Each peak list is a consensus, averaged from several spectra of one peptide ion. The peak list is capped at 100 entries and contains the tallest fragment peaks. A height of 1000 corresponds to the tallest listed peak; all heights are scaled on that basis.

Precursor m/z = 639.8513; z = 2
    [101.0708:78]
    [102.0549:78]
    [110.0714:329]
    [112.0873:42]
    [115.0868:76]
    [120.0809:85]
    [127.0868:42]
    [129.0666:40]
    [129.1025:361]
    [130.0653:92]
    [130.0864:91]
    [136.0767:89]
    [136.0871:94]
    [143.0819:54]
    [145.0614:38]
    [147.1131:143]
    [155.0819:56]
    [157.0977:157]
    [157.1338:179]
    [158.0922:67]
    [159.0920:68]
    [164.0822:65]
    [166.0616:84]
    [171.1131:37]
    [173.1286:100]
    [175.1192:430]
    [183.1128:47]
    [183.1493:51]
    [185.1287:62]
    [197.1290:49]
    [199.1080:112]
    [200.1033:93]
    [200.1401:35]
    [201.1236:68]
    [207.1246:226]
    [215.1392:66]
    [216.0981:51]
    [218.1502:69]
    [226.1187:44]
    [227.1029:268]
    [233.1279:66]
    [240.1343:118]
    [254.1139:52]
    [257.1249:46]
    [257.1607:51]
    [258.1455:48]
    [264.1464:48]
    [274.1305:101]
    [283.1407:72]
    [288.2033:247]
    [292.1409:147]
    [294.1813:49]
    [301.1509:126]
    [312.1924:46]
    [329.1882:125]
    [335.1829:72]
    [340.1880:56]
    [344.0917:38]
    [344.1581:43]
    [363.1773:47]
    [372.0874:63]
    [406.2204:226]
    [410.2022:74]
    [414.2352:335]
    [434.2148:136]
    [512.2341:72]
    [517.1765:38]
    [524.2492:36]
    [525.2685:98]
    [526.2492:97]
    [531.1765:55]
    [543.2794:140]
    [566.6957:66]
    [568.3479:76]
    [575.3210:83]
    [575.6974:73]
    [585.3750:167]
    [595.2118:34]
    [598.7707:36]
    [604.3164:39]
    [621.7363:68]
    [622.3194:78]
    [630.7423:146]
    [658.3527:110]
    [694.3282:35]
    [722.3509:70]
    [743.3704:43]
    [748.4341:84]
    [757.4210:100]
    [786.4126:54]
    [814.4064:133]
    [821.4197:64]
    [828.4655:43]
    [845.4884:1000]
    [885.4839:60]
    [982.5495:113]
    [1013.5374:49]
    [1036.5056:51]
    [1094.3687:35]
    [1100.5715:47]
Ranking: {"AAGPHPYPTIVR": "99%"}
Mods: none
Molecular formula: C59H91N17O15
Calculated mass: 1277.6881 Da
Taxon: Escherichia coli
Fragment ions:
175.1192: y1 +R
585.3750: y5
748.4341: y6 +Y
845.4884: y7 +P
982.5495: y8 +H
143.0819: b2 +AA
200.1033: b3 +G
434.2148: b5 +PH
694.3282: b7 +PY
158.0922: y1-NH3
257.1607: y2-NH3
568.3479: y5-NH3
828.4655: y7-NH3
115.0868: a2
406.2204: a5
226.1187: internal-AGP
292.1409: internal-GPH
294.1813: internal-PTI-H2O
312.1924: internal-PTI
363.1773: internal-AGPH
110.0714: immonium H
112.0873: immonium R-NH3
136.0767: immonium Y

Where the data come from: organism=Escherichia coli. Fragmentation = HCD.